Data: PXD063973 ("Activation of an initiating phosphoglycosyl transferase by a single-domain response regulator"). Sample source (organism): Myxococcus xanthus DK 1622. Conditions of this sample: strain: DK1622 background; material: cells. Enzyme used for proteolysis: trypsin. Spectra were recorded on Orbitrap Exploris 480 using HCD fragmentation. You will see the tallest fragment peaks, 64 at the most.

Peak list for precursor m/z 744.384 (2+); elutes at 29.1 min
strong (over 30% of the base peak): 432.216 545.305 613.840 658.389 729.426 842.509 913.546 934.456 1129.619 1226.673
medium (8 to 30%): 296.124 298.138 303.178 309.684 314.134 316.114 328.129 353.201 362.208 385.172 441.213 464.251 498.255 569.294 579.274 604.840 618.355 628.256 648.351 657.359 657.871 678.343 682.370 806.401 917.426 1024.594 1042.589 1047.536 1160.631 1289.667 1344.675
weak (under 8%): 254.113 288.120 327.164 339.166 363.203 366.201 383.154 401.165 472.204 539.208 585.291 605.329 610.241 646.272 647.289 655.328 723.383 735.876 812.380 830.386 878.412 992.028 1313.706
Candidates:
* SSSPSEALALLEQR, high
Modifications: none
Calculated mass: 1486.7627 Da
Share of listed intensity explained: 65%
Bond coverage: 11 of 13
Protein: histidine kinase (asgA, Q1D8Y4)
Precursor neutral mass: 1486.753 Da
Peak assignments: internal-SEA at 288.120, internal-PSE-H2O at 296.124, y2 at 303.178, internal-PSE at 314.134, internal-PSEA at 385.172, internal-SPSE at 401.165, y3 at 432.216, internal-PSEAL at 498.255, y4 at 545.305, internal-PSEALA at 569.294, y11-H2O 2+ at 604.840, y11-NH3 2+ at 605.329, y11 2+ at 613.840, b7-H2O at 628.256, b7 at 646.272, y12-H2O 2+ at 648.351, y12 2+ at 657.359, y5 at 658.389, y6 at 729.426, precursor-NH3 2+ at 735.876, b9-H2O at 812.380, b9 at 830.386, y7 at 842.509, y8 at 913.546, y9 at 1042.589, y10 at 1129.619, y11 at 1226.673, y12 at 1313.706